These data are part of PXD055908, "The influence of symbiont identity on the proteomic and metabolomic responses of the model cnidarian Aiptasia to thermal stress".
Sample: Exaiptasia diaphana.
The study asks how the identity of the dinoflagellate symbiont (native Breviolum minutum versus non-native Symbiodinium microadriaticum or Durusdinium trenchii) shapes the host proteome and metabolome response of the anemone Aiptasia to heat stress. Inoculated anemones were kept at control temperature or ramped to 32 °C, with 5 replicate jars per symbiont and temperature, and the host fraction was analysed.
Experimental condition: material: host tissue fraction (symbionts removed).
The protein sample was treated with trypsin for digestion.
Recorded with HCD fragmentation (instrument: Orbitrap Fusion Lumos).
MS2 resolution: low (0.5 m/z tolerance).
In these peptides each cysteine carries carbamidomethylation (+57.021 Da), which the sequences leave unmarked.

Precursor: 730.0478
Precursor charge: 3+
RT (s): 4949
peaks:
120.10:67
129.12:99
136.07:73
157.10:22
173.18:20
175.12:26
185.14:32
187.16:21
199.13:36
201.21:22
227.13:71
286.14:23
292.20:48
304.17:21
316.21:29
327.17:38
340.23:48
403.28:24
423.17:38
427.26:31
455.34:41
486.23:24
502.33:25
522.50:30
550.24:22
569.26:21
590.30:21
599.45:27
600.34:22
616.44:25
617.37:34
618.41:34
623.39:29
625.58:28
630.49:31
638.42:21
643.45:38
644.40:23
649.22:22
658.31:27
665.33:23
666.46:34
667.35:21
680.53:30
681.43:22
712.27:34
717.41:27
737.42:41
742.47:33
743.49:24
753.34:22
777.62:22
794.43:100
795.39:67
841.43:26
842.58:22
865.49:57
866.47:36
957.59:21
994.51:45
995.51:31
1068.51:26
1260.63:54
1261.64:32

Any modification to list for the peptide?
None.

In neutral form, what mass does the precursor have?
2187.122 Da; that is (m/z − 1.00728) times 3.

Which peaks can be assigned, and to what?
175.12: y1 | 423.17: y3 | 522.50: y4 | 623.39: y5 | 680.53: y6 | 737.42: y7 | 794.43: y8 | 865.49: y9 | 994.51: y10 | 185.14: b2 | 286.14: b3 | 617.37: b6 | 777.62: y15-H2O^2 | 599.45: b6-H2O | 717.41: b14-H2O^2 | 157.10: a2 or y1-H2O | 120.10: Imm-F | 136.07: Imm-Y | 866.47: y9 isotope | 995.51: y10 isotope

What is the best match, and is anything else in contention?
IATFLAYLSDVEAGGGTVFTR
Confidence in the match: 0.99
Not ruled out: none in contention

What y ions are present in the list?
y1, y3, y4, y5, y6, y7, y8, y9 and y10.

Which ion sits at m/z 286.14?
m/z 286.14: b3, the first 3 residues (IAT), charge 1+.

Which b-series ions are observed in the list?
b2, b3 and b6.